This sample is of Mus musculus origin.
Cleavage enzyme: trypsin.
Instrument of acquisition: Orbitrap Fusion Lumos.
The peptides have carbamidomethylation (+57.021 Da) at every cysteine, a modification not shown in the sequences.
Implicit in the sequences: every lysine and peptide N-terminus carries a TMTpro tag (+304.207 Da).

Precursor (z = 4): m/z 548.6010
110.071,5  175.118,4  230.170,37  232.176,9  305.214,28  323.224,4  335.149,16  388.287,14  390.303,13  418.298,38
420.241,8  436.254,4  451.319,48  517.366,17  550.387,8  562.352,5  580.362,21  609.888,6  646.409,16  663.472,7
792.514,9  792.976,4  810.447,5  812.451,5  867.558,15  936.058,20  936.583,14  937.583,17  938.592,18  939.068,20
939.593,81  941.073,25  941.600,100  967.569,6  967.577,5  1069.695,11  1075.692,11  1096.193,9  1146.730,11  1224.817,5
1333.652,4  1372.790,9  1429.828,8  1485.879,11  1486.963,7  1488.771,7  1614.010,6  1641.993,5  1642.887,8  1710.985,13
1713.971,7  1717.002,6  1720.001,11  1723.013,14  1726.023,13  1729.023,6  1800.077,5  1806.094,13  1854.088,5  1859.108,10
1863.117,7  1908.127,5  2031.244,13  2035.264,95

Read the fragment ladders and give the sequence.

The precursor sits at m/z 548.6010 with charge 4+, so the neutral mass is 2190.375 Da.

Starting from water plus a proton (19.018), the y series reads from the C-terminus:
y1 451.319: +432.301 = K(+304.21)
y2 550.387: +99.068 = V
y3 663.472: +113.085 = L/I
y4 792.514: +129.042 = E
y5 1224.817: +432.303 = K(+304.21)
Delta (MH+ - last y): 966.57 = a gap, not read here

b ladder from the N-terminus, baseline proton = 1.007:
b1 420.241: +419.234 = D with the terminal +304.21
b3 967.569: +547.328 = tentatively D + K(+304.21), order unknown
b? 1641.993: +674.424 = a gap, not read here
Gap from the last b ion to MH+ - H2O: 531.38 = tentatively K(+304.21) + V, order unknown

Reading, N- to C-terminus: D(547.328 Da)KELVK (unresolved stretches are given as masses). Each L may be isoleucine.

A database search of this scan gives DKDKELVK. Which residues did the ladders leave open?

K(tmtpro)D accounts for the 547.328 gap (calc. 547.329).
Calculated mass 2190.373 Da; observed 2190.375 Da.

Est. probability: 99%
Ion assignments: intact tag = 305.214 | b1 = 420.241 | y1 = 451.319 | y2 = 550.387 | y3 = 663.472 | y4 = 792.514 | b3 = 967.569 | p++ = 1096.193 | y5 = 1224.817 | a6 = 1614.010 | b6 = 1641.993